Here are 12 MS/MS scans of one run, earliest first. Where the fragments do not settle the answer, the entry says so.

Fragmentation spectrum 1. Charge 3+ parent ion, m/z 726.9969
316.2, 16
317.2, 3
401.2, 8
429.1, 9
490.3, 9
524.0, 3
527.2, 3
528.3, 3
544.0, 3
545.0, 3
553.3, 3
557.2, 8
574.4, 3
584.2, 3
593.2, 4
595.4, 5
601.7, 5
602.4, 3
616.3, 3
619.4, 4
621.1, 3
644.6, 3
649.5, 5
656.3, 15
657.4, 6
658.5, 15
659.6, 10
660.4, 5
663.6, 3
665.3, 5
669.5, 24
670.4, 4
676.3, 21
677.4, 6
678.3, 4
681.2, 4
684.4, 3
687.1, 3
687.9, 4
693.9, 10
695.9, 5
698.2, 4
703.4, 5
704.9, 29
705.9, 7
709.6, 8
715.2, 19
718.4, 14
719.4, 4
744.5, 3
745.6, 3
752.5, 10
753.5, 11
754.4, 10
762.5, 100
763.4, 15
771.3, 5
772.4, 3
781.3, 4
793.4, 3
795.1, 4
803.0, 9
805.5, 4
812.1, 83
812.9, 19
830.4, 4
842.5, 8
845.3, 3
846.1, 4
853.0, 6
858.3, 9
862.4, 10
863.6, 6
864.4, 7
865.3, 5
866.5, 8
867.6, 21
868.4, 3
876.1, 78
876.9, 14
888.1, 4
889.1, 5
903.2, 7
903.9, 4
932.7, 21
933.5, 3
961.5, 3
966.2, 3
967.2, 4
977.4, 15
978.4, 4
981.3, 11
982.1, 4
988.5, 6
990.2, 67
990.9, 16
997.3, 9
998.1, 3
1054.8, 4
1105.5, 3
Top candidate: AEDLQVDAPLQDGEGEDTVR, carrying a sodium ion in place of a proton (+21.982 Da) at an undetermined site
Est. probability: 90%
Alternative assignments: n/a
Protein: Uncharacterized protein (Tb06.26G9.1150, Q586Y7)
Annotated peaks: 316.2 b3 | 429.1 b4 | 490.3 y4 | 557.2 b5 | 656.3 b6 | 657.4 b6 iso1 | 658.5 y12^2 | 676.3 y6 | 677.4 y6 iso1 | 693.9 y13^2 | 752.5 b14^2 | 753.5 y14-H2O^2 | 762.5 y14^2 | 793.4 b7 | 803.0 y15-H2O^2 | 812.1 y15^2 | 862.4 y8 | 863.6 y8 iso1 | 864.4 b8 | 865.3 b8 iso1 | 876.1 y16^2 | 932.7 y17^2 | 977.4 y9 | 978.4 y9 iso1 | 990.2 y18^2 | 1105.5 y10

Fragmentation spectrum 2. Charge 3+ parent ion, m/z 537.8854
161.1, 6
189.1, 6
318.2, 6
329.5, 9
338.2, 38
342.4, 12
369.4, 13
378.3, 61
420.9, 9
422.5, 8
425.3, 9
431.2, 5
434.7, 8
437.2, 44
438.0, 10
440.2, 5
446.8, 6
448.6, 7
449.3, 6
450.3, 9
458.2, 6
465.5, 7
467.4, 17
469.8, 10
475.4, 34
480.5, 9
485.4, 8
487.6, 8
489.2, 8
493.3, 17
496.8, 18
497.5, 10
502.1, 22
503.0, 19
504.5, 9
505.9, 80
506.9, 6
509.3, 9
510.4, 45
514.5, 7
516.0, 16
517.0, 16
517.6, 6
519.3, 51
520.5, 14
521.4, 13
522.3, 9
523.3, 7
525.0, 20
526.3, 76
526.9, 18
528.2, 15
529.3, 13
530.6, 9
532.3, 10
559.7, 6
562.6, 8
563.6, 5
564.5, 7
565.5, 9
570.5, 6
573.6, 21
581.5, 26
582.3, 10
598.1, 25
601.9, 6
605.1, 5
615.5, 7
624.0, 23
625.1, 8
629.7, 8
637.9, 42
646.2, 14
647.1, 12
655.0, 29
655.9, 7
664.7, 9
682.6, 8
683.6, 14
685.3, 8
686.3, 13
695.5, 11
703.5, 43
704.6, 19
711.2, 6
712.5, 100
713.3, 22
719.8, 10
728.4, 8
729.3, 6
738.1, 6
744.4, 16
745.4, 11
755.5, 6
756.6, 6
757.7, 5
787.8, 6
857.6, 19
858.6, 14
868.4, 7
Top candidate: GMDNAIDLYNEYR with a calcium ion in place of two protons (+37.947 Da) (unlocalised)
Est. probability: 90%
Alternative assignments: n/a
Protein: Small ribosomal subunit protein uS5 C-terminal domain-containing protein (Tb10.70.0530, Q38AX6)
Annotated peaks: 189.1 b2 | 338.2 y2 | 378.3 b7^2 | 434.7 b8^2 | 449.3 y3-H2O | 450.3 y3-NH3 | 467.4 y3 | 489.2 b5 | 505.9 y7^2 | 532.3 precursor-H2O^3 | 562.6 y8^2 | 573.6 b10^2 | 581.5 y4 | 582.3 y4 iso1 | 598.1 y9^2 | 637.9 b11^2 | 655.0 y10^2 | 712.5 y11^2 | 744.4 y5 | 755.5 b7 | 857.6 y6 | 868.4 b8

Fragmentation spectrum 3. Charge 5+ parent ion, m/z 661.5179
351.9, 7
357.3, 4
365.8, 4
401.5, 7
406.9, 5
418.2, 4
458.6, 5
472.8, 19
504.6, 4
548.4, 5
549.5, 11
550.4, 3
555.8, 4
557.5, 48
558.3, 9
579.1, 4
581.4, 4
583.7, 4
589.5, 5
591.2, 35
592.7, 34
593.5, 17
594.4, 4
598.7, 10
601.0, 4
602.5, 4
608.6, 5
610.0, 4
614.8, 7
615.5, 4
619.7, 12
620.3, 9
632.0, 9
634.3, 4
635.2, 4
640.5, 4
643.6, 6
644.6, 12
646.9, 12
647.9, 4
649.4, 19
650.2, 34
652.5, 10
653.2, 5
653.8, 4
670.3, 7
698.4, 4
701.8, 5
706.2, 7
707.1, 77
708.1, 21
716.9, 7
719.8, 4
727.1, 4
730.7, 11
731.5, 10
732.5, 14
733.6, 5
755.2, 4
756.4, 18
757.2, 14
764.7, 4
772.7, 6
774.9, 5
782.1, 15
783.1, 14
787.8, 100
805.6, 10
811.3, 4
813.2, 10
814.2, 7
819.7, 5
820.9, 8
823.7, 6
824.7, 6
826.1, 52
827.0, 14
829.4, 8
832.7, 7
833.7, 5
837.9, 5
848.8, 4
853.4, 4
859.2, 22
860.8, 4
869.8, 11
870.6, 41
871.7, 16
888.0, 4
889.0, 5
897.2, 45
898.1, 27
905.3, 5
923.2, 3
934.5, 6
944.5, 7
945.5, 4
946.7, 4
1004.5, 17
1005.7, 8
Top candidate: FAHNPYVDPDGVEVTEVDIAPFNTHEQIK, carrying a sodium ion in place of a proton (+21.982 Da) at an undetermined site
Est. probability: 90%
Alternative assignments: n/a
Protein: Uncharacterized protein (Tb10.70.7650, Q38CI0)
Annotated peaks: 472.8 b8^2 | 557.5 y9^2 | 592.7 y10^2 | 649.4 y11^2 | 707.1 y12^2 | 732.5 b13^2 | 756.4 y13^2 | 782.1 b14^2 | 787.8 y21^3 | 826.1 y22^3 | 829.4 b7 | 897.2 b16^2 | 944.5 b8 | 945.5 b8 iso1

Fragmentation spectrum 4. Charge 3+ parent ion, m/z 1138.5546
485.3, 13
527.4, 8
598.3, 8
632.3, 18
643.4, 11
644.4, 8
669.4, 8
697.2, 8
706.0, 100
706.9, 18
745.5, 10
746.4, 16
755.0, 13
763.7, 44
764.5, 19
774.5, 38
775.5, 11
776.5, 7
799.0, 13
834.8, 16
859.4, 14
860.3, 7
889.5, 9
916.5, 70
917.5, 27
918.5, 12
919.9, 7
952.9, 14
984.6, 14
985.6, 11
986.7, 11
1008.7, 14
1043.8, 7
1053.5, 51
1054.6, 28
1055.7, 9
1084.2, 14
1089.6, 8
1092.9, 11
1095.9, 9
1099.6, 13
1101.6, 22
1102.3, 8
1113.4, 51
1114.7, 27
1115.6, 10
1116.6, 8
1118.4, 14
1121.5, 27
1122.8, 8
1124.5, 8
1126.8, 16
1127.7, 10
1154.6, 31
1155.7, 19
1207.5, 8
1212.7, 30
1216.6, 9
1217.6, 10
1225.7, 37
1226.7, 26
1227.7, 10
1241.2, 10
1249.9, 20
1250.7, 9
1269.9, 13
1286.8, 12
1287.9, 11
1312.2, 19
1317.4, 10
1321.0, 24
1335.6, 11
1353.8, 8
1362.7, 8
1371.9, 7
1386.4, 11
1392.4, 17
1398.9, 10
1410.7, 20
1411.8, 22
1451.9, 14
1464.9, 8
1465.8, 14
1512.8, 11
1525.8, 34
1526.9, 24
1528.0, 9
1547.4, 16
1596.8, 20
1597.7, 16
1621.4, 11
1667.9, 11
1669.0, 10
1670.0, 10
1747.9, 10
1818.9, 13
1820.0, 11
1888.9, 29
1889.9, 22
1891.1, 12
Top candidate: IRELMMPLEVGENSFAAN[Deamidated]GQATHGNLFYFR
Est. probability: 98%
Alternative assignments: n/a
Elemental formula: C152H229N41O45S2
Protein: Ribosomal protein S9 (Tb08.28F14.630, Q57W62)
Annotated peaks: 485.3 y3 | 527.4 y8^2 | 632.3 y4 | 643.4 b5 | 706.0 y12^2 | 745.5 y5 | 746.4 a6 | 763.7 y13^2 | 774.5 b6 | 775.5 b6 iso1 | 799.0 y14^2 | 859.4 y6 | 860.3 y6 iso1 | 916.5 y7 | 917.5 y7 iso1 | 984.6 b8 | 985.6 b8 iso1 | 1008.7 y18^2 | 1053.5 y8 | 1054.6 y8 iso1 | 1101.6 y20^2 | 1113.4 b9 | 1154.6 y9 | 1155.7 y9 iso1 | 1207.5 y10-H2O | 1212.7 b10 | 1225.7 y10 | 1226.7 y10 iso1 | 1249.9 b23^2 | 1321.0 y24^2 | 1335.6 b25^2 or y11-H2O | 1353.8 y11 | 1386.4 y25^2 | 1410.7 y12 | 1411.8 y12 iso1 | 1451.9 y26^2 | 1512.8 b13 | 1525.8 y13 | 1526.9 y13 iso1 | 1596.8 y14 | 1597.7 y14 iso1 | 1667.9 y15 | 1669.0 y15 iso1 | 1888.9 b17 | 1889.9 b17 iso1

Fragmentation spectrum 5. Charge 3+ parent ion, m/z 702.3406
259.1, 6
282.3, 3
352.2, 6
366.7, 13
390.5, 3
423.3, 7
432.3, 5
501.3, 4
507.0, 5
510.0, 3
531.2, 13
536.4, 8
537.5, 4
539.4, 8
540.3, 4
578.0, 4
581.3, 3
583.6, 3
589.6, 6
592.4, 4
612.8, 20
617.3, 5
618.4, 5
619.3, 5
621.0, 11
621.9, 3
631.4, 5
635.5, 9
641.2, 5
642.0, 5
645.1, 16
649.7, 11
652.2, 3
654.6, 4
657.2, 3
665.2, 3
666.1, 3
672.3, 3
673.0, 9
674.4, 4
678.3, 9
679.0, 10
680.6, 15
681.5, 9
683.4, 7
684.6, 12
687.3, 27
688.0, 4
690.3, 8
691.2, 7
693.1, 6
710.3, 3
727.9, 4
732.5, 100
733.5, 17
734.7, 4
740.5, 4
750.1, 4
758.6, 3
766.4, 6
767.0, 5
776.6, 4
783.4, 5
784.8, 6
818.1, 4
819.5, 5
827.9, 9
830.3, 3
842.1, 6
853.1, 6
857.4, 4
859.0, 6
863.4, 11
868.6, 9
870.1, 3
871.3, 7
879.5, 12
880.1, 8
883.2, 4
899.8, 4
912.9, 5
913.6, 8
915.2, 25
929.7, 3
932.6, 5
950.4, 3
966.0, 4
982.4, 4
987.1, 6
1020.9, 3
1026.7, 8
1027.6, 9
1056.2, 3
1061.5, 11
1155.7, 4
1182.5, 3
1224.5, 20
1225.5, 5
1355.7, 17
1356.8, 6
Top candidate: no confident match

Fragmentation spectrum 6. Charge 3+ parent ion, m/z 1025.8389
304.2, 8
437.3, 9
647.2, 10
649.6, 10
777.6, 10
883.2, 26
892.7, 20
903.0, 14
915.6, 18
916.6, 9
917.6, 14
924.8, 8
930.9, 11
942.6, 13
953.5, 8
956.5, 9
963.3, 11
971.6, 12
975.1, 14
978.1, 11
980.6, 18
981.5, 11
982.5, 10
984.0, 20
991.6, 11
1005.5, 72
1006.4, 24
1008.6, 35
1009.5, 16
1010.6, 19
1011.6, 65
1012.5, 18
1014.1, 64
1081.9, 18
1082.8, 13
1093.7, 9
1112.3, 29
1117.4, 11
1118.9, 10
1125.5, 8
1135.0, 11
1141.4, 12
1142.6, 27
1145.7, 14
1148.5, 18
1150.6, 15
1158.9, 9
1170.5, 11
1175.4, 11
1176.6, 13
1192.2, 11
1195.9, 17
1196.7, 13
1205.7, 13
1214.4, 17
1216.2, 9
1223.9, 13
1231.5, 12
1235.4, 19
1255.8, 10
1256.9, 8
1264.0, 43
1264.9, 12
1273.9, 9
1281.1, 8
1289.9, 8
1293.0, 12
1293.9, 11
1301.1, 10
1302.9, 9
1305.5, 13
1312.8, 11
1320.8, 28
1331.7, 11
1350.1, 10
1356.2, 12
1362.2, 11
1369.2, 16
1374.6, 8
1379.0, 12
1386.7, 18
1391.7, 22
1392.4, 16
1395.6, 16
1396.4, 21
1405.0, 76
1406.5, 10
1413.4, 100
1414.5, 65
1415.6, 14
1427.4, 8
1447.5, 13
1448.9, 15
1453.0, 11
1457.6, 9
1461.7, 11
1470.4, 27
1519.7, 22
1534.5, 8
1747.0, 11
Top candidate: not identified

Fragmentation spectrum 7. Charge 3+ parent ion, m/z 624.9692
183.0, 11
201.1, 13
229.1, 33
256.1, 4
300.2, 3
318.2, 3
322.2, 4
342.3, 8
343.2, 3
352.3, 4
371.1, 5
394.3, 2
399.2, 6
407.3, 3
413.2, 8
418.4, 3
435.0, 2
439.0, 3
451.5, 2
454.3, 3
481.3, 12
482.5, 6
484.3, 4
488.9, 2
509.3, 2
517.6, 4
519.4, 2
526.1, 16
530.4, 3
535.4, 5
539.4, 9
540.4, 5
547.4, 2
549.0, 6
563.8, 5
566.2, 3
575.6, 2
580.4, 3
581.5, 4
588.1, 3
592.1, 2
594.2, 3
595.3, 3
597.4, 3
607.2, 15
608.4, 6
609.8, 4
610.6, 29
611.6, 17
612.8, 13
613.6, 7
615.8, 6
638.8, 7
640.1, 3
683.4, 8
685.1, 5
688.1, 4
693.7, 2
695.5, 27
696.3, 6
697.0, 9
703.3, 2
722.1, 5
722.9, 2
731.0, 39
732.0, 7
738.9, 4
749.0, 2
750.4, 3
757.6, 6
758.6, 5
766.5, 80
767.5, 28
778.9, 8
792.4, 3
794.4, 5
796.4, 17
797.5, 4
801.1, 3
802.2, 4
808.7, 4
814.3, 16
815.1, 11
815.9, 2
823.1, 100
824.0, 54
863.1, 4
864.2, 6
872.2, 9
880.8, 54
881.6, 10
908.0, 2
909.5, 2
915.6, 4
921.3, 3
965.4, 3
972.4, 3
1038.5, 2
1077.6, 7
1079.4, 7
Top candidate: IDIAALTDELWEYGNK, carrying a sodium ion in place of a proton (+21.982 Da) at an undetermined site
Est. probability: 90%
Alternative assignments: n/a
Protein: RESC1/2 CYTH-like domain-containing protein (28H13.250, Q586X1)
Annotated peaks: 201.1 a2 | 229.1 b2 | 318.2 y3 | 342.3 b3 | 413.2 b4 | 481.3 y4 | 484.3 b5 | 539.4 b10^2 | 597.4 b6 | 610.6 y5 | 695.5 y11^2 | 697.0 b12^2 | 731.0 y12^2 | 766.5 y13^2 | 796.4 y6 | 797.5 y6 iso1 | 814.3 y14-H2O^2 or y14-NH3^2 | 823.1 y14^2 | 880.8 y15^2 | 909.5 y7 | 1038.5 y8 | 1077.6 b10

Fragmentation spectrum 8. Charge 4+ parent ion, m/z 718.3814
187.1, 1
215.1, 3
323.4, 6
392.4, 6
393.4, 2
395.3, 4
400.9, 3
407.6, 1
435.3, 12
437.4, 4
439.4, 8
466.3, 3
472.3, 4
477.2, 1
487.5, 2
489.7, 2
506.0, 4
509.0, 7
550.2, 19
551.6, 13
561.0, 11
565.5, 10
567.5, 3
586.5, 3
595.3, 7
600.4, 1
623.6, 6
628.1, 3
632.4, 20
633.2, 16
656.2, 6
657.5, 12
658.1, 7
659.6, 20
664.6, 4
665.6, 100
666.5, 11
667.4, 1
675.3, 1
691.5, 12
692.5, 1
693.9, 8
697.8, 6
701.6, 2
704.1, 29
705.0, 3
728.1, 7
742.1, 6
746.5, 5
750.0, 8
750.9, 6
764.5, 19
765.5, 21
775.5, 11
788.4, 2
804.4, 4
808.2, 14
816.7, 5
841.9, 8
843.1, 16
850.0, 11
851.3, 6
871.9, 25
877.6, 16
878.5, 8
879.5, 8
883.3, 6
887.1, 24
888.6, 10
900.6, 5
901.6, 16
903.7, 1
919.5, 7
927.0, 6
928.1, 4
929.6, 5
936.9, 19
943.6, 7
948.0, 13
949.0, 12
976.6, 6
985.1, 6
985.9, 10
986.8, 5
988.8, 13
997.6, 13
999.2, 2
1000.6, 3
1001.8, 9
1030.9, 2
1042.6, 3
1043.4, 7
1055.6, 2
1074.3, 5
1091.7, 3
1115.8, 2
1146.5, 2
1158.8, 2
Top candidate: unassigned

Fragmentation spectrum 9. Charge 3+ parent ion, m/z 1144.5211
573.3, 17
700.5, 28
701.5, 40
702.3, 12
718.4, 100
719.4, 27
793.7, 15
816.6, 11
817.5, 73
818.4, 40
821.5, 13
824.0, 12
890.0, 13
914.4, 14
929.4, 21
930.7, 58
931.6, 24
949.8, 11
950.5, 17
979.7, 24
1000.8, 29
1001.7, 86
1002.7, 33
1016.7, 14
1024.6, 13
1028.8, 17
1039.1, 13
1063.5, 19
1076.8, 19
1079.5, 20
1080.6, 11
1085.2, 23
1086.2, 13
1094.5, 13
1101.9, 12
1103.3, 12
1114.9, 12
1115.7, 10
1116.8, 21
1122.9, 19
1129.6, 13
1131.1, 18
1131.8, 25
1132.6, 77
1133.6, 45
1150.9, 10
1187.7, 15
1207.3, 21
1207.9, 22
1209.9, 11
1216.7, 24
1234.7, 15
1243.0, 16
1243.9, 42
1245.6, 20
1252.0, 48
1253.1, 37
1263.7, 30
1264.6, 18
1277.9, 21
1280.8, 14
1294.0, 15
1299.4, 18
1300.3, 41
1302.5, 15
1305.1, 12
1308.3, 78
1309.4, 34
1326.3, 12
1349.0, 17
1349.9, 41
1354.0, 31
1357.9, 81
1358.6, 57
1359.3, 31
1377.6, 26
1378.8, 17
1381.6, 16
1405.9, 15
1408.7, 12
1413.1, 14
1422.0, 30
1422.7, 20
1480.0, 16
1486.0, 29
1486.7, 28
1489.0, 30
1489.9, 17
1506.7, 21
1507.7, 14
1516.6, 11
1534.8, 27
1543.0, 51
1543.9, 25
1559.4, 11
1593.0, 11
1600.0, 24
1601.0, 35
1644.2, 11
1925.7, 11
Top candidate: NVEIPHYYLFEEC[Carbamidomethyl]C[Carbamidomethyl]AENMMALVQQLN[Deamidated]SK
Est. probability: 50%
Alternative assignments: NVEIPHYYLFEEC[Carbamidomethyl]C[Carbamidomethyl]AENMMALVQQ[Deamidated]LNSK (prob. 25%); NVEIPHYYLFEEC[Carbamidomethyl]C[Carbamidomethyl]AENMMALVQ[Deamidated]QLNSK (prob. 20%)
Protein: Dihydrolipoamide acetyltransferase component of pyruvate dehydrogenase complex (Tb10.6k15.3080, Q38AK7)
Annotated peaks (best match): 573.3 y5-NH3 | 718.4 y6 | 719.4 y6 iso1 | 817.5 y7 | 818.4 y7 iso1 | 930.7 y8 | 931.6 y8 iso1 | 949.8 y16^2 | 1001.7 y9 | 1002.7 y9 iso1 | 1016.7 b8 | 1085.2 b17^2 | 1129.6 b9 | 1132.6 y10 | 1133.6 y10 iso1 | 1252.0 b20^2 | 1263.7 y11 | 1264.6 y11 iso1 | 1308.3 b21^2 | 1357.9 b22^2 | 1422.0 b23^2 | 1486.0 b24^2 | 1489.0 y24^2 | 1506.7 y13 | 1507.7 y13 iso1 | 1534.8 b12 | 1600.0 b26^2

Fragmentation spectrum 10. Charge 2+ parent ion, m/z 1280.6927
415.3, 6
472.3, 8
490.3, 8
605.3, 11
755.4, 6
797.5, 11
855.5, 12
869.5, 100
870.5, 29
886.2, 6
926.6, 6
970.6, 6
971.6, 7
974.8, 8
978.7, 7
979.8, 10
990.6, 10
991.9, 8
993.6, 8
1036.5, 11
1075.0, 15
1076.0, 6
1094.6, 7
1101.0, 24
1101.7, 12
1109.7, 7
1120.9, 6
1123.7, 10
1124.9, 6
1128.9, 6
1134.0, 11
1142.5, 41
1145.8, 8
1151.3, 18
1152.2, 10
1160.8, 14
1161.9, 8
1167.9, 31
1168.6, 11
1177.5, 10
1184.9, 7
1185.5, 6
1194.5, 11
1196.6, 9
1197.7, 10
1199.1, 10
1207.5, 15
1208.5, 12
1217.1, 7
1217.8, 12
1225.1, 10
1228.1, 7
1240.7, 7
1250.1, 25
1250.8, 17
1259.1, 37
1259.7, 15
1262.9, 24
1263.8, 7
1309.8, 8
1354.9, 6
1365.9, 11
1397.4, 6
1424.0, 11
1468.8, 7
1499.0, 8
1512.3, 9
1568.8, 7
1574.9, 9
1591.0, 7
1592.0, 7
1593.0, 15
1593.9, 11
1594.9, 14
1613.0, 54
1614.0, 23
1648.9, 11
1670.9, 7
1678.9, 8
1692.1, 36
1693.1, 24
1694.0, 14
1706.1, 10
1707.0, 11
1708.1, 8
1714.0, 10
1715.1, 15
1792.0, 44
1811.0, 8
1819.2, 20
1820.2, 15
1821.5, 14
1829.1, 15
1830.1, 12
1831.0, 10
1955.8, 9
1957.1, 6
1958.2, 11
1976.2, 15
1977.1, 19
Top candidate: LIWTAFDTPELIGILLHDETIK plus a sodium ion in place of a proton (+21.982 Da), site not determined
Est. probability: 90%
Alternative assignments: n/a
Protein: Uncharacterized protein (Tb10.70.7650, Q38CI0)
Annotated peaks: 490.3 y4 | 605.3 y5 | 855.5 y7 | 869.5 b7 | 870.5 b7 iso1 | 970.6 b8 | 978.7 b17^2 | 979.8 y17-H2O^2 | 1151.3 b20^2 | 1167.9 y20^2 | 1168.6 a10 | 1196.6 b10 | 1309.8 b11 | 1574.9 b14-H2O | 1591.0 y14 | 1592.0 y14 iso1 | 1593.0 b14 | 1593.9 b14 iso1 | 1692.1 y15 | 1693.1 y15 iso1 | 1706.1 b15 | 1707.0 b15 iso1 | 1811.0 y16-H2O | 1819.2 b16 | 1820.2 b16 iso1 | 1829.1 y16 | 1830.1 y16 iso1 | 1976.2 y17 | 1977.1 y17 iso1

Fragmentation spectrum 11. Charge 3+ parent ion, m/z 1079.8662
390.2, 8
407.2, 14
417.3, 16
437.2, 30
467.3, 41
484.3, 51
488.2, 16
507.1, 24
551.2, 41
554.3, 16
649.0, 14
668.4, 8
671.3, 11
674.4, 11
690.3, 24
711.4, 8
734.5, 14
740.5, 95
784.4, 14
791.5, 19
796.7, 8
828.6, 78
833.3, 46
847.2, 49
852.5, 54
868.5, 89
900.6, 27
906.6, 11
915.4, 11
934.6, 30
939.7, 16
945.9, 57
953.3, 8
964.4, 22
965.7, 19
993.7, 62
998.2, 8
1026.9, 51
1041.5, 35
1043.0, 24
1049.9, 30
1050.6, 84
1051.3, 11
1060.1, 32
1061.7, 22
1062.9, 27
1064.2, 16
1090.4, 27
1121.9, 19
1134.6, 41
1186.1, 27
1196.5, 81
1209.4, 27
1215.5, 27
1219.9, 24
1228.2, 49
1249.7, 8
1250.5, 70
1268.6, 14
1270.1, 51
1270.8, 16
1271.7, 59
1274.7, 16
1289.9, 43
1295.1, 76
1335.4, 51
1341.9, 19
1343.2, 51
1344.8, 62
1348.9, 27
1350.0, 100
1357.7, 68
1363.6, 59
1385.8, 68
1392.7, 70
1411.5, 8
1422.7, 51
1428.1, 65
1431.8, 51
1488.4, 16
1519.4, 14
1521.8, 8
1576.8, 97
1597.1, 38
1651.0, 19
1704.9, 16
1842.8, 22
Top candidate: ILVQVGEEATVGDAVC[Carbamidomethyl]LIVDEASGVNSDEVK with a sodium ion in place of a proton (+21.982 Da); the site is not settled
Est. probability: 40%
Alternative assignments: something unlisted (prob. 60%)
Annotated peaks: 711.4 a7 | 847.2 y8 | 868.5 b8 | 934.6 y9 or b18^2 | 939.7 b9 | 964.4 y18^2 | 1049.9 y20^2 | 1134.6 y11 | 1196.5 b23^2 or b12 | 1250.5 y24^2 | 1271.7 y12 | 1343.2 y26^2 | 1392.7 y27^2

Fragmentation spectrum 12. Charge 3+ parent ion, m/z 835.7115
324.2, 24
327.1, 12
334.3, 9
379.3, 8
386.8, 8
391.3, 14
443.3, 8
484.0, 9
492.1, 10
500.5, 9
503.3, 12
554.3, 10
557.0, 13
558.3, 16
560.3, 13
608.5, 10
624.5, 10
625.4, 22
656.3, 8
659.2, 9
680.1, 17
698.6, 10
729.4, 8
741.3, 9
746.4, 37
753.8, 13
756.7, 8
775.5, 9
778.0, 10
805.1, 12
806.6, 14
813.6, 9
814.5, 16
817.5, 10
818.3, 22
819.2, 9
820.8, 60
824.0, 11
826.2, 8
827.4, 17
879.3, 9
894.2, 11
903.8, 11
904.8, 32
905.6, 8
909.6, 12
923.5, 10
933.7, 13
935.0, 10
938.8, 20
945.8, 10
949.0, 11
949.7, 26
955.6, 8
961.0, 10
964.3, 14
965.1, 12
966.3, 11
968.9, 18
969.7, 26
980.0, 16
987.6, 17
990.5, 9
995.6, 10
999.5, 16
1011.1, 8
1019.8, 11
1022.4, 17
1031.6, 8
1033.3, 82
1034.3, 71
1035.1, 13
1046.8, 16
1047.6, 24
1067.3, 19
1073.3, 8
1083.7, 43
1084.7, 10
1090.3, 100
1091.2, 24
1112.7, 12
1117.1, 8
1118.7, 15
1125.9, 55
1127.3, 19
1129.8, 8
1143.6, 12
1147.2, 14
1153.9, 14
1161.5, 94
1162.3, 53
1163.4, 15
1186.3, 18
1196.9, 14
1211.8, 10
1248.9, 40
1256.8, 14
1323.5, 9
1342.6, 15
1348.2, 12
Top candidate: no reliable match

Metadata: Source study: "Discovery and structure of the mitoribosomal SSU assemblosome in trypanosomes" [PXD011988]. Species sampled: Trypanosoma brucei brucei TREU927. Sample details: strain: TREU927; material: affinity-purified mitoribosomal small subunit assembly intermediate. Cleaved with trypsin. These spectra were measured on LTQ Orbitrap Elite. MS2 resolution: low (0.5 m/z tolerance).